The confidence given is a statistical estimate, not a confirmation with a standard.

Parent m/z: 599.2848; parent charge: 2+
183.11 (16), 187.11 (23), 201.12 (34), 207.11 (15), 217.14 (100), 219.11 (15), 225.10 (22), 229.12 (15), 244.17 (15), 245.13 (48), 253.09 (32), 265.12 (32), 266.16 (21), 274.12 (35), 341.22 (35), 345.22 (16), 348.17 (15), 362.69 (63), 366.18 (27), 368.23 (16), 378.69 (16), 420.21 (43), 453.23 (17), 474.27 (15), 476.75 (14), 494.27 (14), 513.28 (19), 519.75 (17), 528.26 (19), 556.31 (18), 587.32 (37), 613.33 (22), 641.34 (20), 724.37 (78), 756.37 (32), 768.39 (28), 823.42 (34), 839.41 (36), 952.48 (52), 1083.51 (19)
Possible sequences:
  IDHKFDLM[Oxidation]Y: 0.98
Error: +1.2 ppm
Matched intensity: 20%
Backbone bonds with an ion: 5 of 8
Neutral mass: 1196.555 Da
Termini: one end was not made by the enzyme
Fragment ions:
183.11 16 n/a
187.11 23 n/a
201.12 34 a2
207.11 15 n/a
217.14 100 n/a
219.11 15 n/a
225.10 22 n/a
229.12 15 b2
244.17 15 n/a
245.13 48 n/a
253.09 32 n/a
265.12 32 y2-CH4SO
266.16 21 n/a
274.12 35 n/a
341.22 35 n/a
345.22 16 n/a
348.17 15 b3-H2O
362.69 63 n/a
366.18 27 b3
368.23 16 n/a
378.69 16 b6++
420.21 43 n/a
453.23 17 n/a
474.27 15 n/a
476.75 14 n/a
494.27 14 b4
513.28 19 n/a
519.75 17 n/a
528.26 19 n/a
556.31 18 n/a
587.32 37 n/a
613.33 22 n/a
641.34 20 b5
724.37 78 n/a
756.37 32 b6
768.39 28 y6-CH4SO
823.42 34 n/a
839.41 36 n/a
952.48 52 n/a
1083.51 19 n/a

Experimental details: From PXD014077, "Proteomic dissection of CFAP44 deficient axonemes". The sample material stems from Leishmania mexicana MHOM/GT/2001/U1103. Experimental condition: strain: MHOM/GT/2001/U1103 Cas9 T7; material: flagellar skeletons (axonemes) of promastigotes; genotype: parental (Cas9 T7); extract: detergent- and salt-insoluble flagellar skeleton fraction. The proteins had been digested by trypsin. For these measurements the instrument was Q Exactive and fragmentation was done by HCD.